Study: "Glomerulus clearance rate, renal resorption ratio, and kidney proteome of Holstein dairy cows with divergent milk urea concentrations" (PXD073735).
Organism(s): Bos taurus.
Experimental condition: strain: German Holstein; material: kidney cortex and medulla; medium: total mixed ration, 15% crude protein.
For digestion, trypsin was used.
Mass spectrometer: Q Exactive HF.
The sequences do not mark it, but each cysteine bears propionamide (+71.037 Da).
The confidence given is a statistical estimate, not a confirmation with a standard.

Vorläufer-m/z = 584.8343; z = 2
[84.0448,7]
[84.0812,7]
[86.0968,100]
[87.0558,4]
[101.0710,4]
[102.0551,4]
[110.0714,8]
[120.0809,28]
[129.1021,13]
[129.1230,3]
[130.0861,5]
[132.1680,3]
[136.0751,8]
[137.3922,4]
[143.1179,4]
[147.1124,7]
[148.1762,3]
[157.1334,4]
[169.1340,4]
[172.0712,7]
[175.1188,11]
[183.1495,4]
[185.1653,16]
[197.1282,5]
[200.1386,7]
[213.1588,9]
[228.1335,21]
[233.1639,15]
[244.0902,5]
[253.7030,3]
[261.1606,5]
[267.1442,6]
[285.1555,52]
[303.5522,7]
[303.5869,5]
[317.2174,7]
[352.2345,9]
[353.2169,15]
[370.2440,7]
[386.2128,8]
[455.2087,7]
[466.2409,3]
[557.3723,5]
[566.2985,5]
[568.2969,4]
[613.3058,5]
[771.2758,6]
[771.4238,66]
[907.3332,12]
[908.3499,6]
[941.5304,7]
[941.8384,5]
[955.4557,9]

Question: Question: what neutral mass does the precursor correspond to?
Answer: With 1.00728 as the proton mass, (m/z − 1.00728) × 2 = 1167.654 Da.

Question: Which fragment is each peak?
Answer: 84.0448 -> Imm-E-H2O; 84.0812 -> Imm-K-NH3; 86.0968 -> Imm-L/I; 87.0558 -> Imm-N; 102.0551 -> Imm-E; 129.1021 -> y1-H2O; 130.0861 -> y1-NH3; 147.1124 -> y1; 169.1340 -> int PV-CO; 172.0712 -> int NG; 197.1282 -> int PV; 200.1386 -> a2; 228.1335 -> b2; 267.1442 -> b3-H2O; 285.1555 -> b3; 317.2174 -> y3; 386.2128 -> y7 2+; 568.2969 -> int PVEEL; 771.4238 -> y7; 941.5304 -> y9

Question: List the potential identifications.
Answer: INGIPVEELGK
Estimated confidence: 95%

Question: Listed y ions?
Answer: y1, y3, y7 and y9.